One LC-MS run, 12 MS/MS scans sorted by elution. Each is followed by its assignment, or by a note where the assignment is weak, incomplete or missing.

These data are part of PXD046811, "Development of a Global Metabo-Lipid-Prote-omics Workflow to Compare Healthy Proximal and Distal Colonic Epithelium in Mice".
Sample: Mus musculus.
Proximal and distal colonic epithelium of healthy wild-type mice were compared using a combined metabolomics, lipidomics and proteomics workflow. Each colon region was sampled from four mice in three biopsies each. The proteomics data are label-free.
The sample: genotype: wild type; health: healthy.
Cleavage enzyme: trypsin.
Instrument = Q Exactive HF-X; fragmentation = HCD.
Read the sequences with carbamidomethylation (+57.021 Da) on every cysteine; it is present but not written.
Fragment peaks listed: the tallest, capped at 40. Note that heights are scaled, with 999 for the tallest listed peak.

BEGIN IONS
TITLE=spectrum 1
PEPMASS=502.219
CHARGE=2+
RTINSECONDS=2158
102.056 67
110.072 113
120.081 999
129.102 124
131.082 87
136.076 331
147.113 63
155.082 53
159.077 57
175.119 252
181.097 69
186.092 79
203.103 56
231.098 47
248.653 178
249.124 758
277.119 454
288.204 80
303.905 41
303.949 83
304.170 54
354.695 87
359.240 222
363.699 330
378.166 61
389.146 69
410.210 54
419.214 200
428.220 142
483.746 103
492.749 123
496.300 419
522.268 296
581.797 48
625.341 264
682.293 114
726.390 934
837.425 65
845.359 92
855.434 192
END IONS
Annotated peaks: {"y1 +R": 175.119, "y4 +PYS": 522.268, "y5 +C": 682.293, "y6 +Y": 845.359, "b2 +SA": 159.077, "a2": 131.082, "imm Y": 136.076}
Peptide call: SAYCPYSR
Chance of being right: 99%
Share of listed intensity explained: 16%
Observed mass: 1002.423 Da
Order not shown by the fragments: S1-A2, P5-S7
Likely also present: FETEHALR [z=2] - b2 277.119, y2 288.204, y3 359.240, b3 378.166, y4 496.300, y5 625.341, y6 726.390, y7 855.434

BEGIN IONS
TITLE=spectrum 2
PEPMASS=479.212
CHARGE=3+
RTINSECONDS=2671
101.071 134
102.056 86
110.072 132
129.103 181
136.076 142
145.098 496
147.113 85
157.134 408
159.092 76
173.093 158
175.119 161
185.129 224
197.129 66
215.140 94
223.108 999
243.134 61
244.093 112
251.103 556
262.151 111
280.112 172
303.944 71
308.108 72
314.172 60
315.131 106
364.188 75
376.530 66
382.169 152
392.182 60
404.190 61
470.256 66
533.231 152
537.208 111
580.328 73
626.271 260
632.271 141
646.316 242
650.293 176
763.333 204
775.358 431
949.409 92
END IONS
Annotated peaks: {"y1 +R": 175.119, "y5": 626.271, "y6 +H": 763.333, "y6 2+": 382.169, "y7 +W": 949.409, "y10 2+ +NEA": 632.271, "b2 +TA": 173.093, "a2": 145.098, "internal-ANE": 315.131, "imm E": 102.056, "imm H": 110.072, "imm W": 159.092}
Peptide call: TANEAWHGSCFR
Chance of being right: 90%
Share of listed intensity explained: 29%
Observed mass: 1434.614 Da
Order not shown by the fragments: T1-A2, N3-A5, G8-F11

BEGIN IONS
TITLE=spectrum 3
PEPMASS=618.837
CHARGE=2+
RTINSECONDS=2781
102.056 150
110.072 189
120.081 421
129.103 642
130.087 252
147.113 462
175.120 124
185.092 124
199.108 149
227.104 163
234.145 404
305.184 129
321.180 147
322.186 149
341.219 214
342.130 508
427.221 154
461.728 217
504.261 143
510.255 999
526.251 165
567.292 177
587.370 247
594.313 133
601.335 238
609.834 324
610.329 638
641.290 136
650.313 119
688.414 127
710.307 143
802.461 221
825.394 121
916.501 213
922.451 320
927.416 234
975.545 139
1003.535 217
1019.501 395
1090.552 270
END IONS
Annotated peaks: {"y1 +K": 147.113, "y2 +S": 234.145, "y3 +S": 321.180, "y6 +TNN": 650.313, "b5": 587.370, "b6 +T": 688.414, "b7 +N": 802.461, "b8 +N": 916.501, "b9 +S": 1003.535, "b10 +S": 1090.552, "y1-H2O": 129.103, "y1-NH3": 130.087, "a9": 975.545, "precursor-H2O 2+": 609.834, "precursor-NH3 2+": 610.329, "imm F": 120.081}
Peptide call: RLGFITNNSSK
Chance of being right: 99%
Share of listed intensity explained: 47%
Observed mass: 1235.659 Da
Order not shown by the fragments: R1-I5

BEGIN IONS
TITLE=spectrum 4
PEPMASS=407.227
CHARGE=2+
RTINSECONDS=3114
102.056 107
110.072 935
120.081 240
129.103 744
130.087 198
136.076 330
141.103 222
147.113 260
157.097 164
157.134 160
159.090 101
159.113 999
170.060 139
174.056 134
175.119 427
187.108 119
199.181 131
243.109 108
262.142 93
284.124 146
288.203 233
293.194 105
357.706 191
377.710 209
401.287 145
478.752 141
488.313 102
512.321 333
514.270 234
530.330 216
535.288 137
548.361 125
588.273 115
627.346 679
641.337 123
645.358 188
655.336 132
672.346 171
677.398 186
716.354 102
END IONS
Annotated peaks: {"y1 +K": 147.113, "y2 +D": 262.142, "y1-H2O": 129.103, "y1-NH3": 130.087, "imm H": 110.072}
Peptide call: HTVTLDK
Chance of being right: 85%
Share of listed intensity explained: 23%
Observed mass: 812.439 Da
Order not shown by the fragments: H1-L5

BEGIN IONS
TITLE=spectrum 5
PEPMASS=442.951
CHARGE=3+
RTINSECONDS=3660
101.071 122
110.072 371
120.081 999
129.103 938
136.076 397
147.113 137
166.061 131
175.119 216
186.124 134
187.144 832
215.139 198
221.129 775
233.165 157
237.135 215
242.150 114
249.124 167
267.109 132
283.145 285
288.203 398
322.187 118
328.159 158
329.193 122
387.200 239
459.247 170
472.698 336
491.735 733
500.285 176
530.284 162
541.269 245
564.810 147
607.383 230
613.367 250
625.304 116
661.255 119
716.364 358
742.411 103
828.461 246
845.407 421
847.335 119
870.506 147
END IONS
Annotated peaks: {"y1 +K": 147.113, "y11 2+": 607.383, "y1-H2O": 129.103}
Peptide call: IGKIEGLEVLKK
Chance of being right: 60%
Observed mass: 1325.831 Da
Likely also present: TFVHEWAHFR [z=3] - y1 175.119, b2 249.124, y2 322.187, y3 459.247, y4 530.284, y5 716.364, y6 845.407

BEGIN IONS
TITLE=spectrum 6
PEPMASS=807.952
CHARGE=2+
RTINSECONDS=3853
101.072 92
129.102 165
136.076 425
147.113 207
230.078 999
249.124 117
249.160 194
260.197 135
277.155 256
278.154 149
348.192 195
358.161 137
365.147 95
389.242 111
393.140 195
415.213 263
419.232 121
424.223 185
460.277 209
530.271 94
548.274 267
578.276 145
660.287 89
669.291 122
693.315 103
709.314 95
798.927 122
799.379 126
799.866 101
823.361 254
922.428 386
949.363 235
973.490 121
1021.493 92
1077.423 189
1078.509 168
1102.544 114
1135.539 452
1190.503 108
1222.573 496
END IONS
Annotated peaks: {"y1 +K": 147.113, "y1-H2O": 129.102}
Peptide call: ESATEEKLTPVVLAK
Chance of being right: 60%
Other contenders: TVHSGSLMLVTVELK at M+1 (confidence 5%)
More than one peptide fits the precursor and some of the fragments.
Observed mass: 1613.889 Da

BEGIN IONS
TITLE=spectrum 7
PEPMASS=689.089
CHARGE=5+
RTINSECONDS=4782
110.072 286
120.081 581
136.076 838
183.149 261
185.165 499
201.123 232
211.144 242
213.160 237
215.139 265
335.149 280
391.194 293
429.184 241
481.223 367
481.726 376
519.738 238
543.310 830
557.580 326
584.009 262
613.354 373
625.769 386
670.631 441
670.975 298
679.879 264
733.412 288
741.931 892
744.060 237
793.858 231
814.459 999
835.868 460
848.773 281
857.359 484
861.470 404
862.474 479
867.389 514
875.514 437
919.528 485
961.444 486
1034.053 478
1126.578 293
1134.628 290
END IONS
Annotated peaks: {"y2 +CR": 335.149, "y11 2+": 625.769, "y14 2+ +PWH": 835.868, "y14 3+": 557.580, "imm H": 110.072, "imm F": 120.081, "imm Y": 136.076}
Peptide call: GLNCEQCQDFYQDLPWHPAEDGHTHACR
Chance of being right: 60%
Observed mass: 3440.409 Da

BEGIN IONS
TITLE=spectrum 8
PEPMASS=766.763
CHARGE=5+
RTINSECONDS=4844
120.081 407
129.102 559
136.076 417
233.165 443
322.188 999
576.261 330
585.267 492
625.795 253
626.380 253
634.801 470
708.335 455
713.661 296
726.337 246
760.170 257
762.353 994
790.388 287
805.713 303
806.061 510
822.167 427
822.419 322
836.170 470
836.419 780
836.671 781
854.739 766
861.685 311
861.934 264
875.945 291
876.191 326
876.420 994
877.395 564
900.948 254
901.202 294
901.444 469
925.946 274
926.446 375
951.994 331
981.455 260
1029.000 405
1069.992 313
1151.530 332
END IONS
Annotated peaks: {"y2 +FR": 322.188, "y6": 762.353, "y11 2+": 726.337, "y12 2+ +K": 790.388, "y14 2+ +GD": 876.420, "y15 2+ +V": 925.946, "y17 2+ +CQ": 1069.992, "y17 3+": 713.661, "y18 2+ +Y": 1151.530, "y19 3+ +I": 805.713, "y20 3+ +F": 854.739, "b10 2+": 585.267, "b11 2+ +V": 634.801, "b12 2+ +F": 708.335, "b10-H2O 2+": 576.261, "b11-H2O 2+": 625.795, "b16-H2O 2+": 981.455, "imm F": 120.081, "imm Y": 136.076, "y15 2+ M+1": 926.446}
Peptide call: EGLKHVTEDCVFIYCQVGDKPYWKDPNNDFR
Chance of being right: 90%
Share of listed intensity explained: 53%
Observed mass: 3828.779 Da
Order not shown by the fragments: E1-C10, C15-Q16, G18-D19, P21-D25, P26-D29, F30-R31

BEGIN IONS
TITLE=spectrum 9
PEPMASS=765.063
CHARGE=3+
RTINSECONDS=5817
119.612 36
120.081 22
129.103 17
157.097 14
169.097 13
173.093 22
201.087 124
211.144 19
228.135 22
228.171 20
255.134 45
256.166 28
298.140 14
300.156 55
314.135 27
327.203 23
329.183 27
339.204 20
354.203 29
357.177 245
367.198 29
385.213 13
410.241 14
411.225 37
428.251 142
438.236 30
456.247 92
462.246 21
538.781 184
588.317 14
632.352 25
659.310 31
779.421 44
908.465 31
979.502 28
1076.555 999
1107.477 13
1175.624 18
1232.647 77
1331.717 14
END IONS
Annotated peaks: {"b7 2+": 411.225, "y1-H2O": 129.103, "b17-NH3 2+": 979.502}
Peptide call: EHLVQTLQAEVDELQIQDGK
Chance of being right: 60%
Observed mass: 2292.167 Da

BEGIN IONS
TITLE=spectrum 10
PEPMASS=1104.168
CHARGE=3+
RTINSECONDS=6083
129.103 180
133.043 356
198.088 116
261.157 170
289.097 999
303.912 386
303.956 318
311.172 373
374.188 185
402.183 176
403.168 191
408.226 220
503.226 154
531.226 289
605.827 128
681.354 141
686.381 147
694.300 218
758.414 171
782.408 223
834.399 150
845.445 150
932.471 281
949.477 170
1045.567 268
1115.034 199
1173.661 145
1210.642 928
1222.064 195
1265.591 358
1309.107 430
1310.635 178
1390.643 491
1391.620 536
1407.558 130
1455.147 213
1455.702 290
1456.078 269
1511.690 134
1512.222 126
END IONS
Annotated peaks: {"y2 +NK": 261.157, "y3 +F": 408.226, "y6 +SSV": 681.354, "y7 +T": 782.408, "y11": 1210.642, "y11 2+": 605.827, "y17 2+": 949.477, "y22 2+": 1222.064, "y23 2+ +S": 1265.591, "y24 2+ +S": 1309.107, "y25 2+ +Y": 1390.643, "y26 2+ +E": 1455.147, "y27 2+ +L": 1511.690, "b3 +AGC": 289.097, "b4 +L": 402.183, "b5 +E": 531.226, "b6 +Y": 694.300, "y1-H2O": 129.103, "a4": 374.188, "a5": 503.226, "internal-CLE": 403.168, "imm C(cam)": 133.043}
Peptide call: AGCLEYSSSQSQDCGHSFVPAFITSSVFNK
Chance of being right: 90%
Share of listed intensity explained: 61%
Observed mass: 3309.482 Da
Order not shown by the fragments: A1-C3, S9-D13, C14-V19, P20-I23, S25-V27, N29-K30

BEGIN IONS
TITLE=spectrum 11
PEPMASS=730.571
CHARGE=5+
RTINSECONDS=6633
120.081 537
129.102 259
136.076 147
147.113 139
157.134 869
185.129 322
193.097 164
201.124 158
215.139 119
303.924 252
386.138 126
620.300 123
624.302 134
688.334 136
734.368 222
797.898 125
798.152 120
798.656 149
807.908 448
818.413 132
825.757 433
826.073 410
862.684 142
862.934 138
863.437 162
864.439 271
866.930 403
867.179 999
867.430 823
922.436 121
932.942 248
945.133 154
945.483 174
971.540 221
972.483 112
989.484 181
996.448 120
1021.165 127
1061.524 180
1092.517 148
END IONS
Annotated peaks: {"y1 +K": 147.113, "y22 3+": 825.757, "y23 3+ +L": 863.437, "b2 +AL": 185.129, "b9": 1061.524, "y1-H2O": 129.102, "a2": 157.134, "imm F": 120.081}
Peptide call: ALFEKEVDELSQSFHATQDSAQLKEGLQQLMK
Chance of being right: 60%
Observed mass: 3647.819 Da

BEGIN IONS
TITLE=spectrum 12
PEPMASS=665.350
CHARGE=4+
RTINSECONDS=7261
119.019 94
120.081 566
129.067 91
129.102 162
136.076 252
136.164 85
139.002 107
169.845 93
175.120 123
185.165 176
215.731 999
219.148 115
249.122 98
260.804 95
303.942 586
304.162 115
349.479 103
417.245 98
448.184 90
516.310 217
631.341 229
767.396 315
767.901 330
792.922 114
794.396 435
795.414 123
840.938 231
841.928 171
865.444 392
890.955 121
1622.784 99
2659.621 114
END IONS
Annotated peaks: {"y1 +R": 175.120, "y2 +E": 304.162, "y3 +L": 417.245, "y4 +V": 516.310, "y5 +D": 631.341, "y6 +Y": 794.396, "y7 +A": 865.444, "b13 2+": 767.396, "b14 2+ +F": 840.938, "internal-AG": 129.067, "internal-TF": 249.122, "imm F": 120.081, "imm Y": 136.076, "b13 2+ M+1": 767.901}
Peptide call: RPWFAGDKITFVDFIAYDVLER
Chance of being right: 90%
Share of listed intensity explained: 50%
Observed mass: 2657.371 Da
Order not shown by the fragments: R1-D13